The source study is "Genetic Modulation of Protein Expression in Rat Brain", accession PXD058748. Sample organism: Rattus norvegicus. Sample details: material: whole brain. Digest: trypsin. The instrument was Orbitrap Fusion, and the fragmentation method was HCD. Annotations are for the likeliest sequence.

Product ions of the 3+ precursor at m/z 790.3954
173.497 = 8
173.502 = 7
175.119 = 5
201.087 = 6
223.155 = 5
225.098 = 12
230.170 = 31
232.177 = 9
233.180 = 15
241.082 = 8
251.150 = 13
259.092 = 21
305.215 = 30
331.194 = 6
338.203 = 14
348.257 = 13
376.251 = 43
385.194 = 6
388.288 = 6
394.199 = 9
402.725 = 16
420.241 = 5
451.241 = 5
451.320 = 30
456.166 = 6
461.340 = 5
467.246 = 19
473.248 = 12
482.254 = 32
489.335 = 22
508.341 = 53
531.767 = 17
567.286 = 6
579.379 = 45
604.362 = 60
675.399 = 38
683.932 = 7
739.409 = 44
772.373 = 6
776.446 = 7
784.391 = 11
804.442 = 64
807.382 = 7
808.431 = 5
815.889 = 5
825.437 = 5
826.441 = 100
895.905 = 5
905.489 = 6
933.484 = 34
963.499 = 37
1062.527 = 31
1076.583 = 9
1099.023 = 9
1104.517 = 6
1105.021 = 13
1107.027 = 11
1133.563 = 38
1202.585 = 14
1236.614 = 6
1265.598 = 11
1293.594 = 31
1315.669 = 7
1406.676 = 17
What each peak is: 451.320 (y1); 508.341 (y2); 579.379 (y3); 739.409 (y4); 826.441 (y5); 963.499 (y6); 482.254 (y6++); 1076.583 (y7); 1236.614 (y8); 376.251 (b1); 489.335 (b2); 604.362 (b3); 675.399 (b4); 804.442 (b5); 933.484 (b6); 1062.527 (b7); 1133.563 (b8); 1293.594 (b9); 1406.676 (b10); 772.373 (b11++); 815.889 (b12++); 895.905 (b13++); 808.431 (y5-H2O); 473.248 (y6-H2O++); 348.257 (a1); 461.340 (a2); 776.446 (a5); 905.489 (a6); 1265.598 (a9); 784.391 (parent-H2O+++); 201.087 (internal-AE); 223.155 (internal-LH-CO); 225.098 (internal-HS); 241.082 (internal-EE-H2O); 251.150 (internal-LH); 259.092 (internal-EE); 456.166 (internal-HSC[Carbamidomethyl]A); 305.215 (intact tag)
Likeliest peptide: [TMTpro]-ALDAEEEAC[Carbamidomethyl]LHSC[Carbamidomethyl]AGK[TMTpro] (0.99)
Monoisotopic mass: 2368.1648 Da; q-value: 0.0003; Precursor neutral mass: 2368.164 Da